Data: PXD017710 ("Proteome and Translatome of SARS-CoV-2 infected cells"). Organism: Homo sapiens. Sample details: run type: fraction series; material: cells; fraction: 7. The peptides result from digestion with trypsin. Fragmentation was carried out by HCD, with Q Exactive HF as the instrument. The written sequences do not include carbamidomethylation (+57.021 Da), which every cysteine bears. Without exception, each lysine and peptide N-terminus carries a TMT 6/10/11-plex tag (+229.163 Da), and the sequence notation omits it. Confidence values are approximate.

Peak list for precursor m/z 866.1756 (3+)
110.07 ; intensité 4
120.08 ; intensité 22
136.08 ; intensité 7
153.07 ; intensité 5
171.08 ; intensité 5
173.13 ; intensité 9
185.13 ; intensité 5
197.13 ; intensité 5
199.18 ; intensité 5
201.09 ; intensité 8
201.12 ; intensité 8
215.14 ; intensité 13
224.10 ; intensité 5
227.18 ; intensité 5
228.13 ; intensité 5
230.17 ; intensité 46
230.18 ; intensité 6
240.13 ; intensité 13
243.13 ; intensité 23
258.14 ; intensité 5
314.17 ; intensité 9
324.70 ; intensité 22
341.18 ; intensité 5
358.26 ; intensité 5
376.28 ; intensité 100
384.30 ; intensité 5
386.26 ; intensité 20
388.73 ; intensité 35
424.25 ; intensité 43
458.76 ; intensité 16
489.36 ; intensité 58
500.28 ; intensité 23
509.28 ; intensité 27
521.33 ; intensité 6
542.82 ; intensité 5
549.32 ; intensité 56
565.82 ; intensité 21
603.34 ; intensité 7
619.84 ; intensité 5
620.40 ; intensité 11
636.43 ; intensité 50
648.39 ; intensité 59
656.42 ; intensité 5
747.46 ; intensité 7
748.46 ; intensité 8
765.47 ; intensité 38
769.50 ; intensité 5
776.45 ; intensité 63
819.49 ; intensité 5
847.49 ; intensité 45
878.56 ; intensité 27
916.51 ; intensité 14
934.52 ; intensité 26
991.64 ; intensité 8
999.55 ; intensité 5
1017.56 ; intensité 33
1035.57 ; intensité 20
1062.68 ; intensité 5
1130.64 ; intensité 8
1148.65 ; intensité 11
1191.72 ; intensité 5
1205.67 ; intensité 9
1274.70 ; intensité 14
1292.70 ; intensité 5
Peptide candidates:
* GVYVQASTLGSLEALLEFLK, probability 99%
Chemical formula: C115[13C]8H200N24[15N]2O34
Error: +4.6 ppm
Intensity explained: 78%
Protein: Eukaryotic translation initiation factor 5B (EIF5B, O60841)
Ion assignments: 376.28 -> y1, 489.36 -> y2, 636.43 -> y3, 765.47 -> y4, 878.56 -> y5, 991.64 -> y6, 1062.68 -> y7, 1191.72 -> y8, 386.26 -> b2, 549.32 -> b3, 648.39 -> b4, 776.45 -> b5, 847.49 -> b6, 934.52 -> b7, 1035.57 -> b8, 1148.65 -> b9, 1205.67 -> b10, 1292.70 -> b11, 747.46 -> y4-H2O, 916.51 -> b7-H2O, 1017.56 -> b8-H2O, 1130.64 -> b9-H2O, 1274.70 -> b11-H2O, 358.26 -> a2, 521.33 -> a3, 620.40 -> a4, 748.46 -> a5, 819.49 -> a6, 173.13 -> int. SL-CO, 185.13 -> int. AL, 197.13 -> int. TL-H2O, 199.18 -> int. LL-CO, 201.09 -> int. EA, 201.12 -> int. SL, 215.14 -> int. TL, 227.18 -> int. LL, 228.13 -> int. VQ, 240.13 -> int. LGS-H2O, 243.13 -> int. LE, 258.14 -> int. LGS, 314.17 -> int. LEA, 120.08 -> immonium F, 136.08 -> immonium Y, 230.17 -> tag ion